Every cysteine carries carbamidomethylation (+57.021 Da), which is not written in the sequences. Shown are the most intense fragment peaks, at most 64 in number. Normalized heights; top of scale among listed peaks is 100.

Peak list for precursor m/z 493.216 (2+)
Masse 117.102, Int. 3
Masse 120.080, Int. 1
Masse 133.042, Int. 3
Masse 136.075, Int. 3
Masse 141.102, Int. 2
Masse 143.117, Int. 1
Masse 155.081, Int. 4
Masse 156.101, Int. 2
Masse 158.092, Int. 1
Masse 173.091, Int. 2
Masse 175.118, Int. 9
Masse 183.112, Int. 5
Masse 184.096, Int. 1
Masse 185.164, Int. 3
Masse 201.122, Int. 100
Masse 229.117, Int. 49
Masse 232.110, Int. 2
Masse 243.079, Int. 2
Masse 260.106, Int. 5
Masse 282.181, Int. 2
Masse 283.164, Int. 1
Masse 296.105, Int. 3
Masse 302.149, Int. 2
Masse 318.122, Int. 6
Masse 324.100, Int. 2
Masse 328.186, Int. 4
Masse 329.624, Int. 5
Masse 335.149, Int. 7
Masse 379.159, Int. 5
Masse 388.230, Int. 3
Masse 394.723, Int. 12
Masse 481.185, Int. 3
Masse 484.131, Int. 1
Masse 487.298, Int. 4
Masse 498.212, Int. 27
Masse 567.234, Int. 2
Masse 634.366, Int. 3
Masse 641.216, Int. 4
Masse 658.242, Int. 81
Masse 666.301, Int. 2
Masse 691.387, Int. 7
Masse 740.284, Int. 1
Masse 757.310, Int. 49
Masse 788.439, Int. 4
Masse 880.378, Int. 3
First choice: DLVCYCR - firm, 99%
Modifications: only the fixed ones
Molecular formula: C40H64N12O13S2
Theoretical neutral mass: 984.4157 Da
Cleavages seen: 5 of 6
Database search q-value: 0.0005
Residues whose order the peaks leave open: D1-L2
Peak assignments:
- y1, 175.118
- y2, 335.149
- y3, 498.212
- y4, 658.242
- y4++, 329.624
- y5, 757.310
- y5++, 379.159
- b2, 229.117
- b3, 328.186
- y1-NH3, 158.092
- y2-NH3, 318.122
- y3-NH3, 481.185
- y4-NH3, 641.216
- y5-NH3, 740.284
- a2, 201.122
- internal VC-CO, 232.110
- internal VC, 260.106
- internal CY-CO, 296.105
- internal CY, 324.100
- internal CYC, 484.131
- immonium C(cam), 133.042
- immonium Y, 136.075

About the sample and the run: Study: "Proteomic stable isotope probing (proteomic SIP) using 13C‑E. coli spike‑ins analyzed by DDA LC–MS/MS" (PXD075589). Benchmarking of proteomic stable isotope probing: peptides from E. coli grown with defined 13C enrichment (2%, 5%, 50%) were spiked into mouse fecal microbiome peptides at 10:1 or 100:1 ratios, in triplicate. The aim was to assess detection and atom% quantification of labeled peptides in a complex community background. Conditions of this sample: organism: mouse gut microbiome with Escherichia coli spike-in; material: feces peptides spiked with E. coli peptides; treatment: 13C-labeled E. coli peptide spike-in; dose: 50 atom% 13C. Cleavage enzyme: trypsin. Acquisition: HCD on Orbitrap Fusion.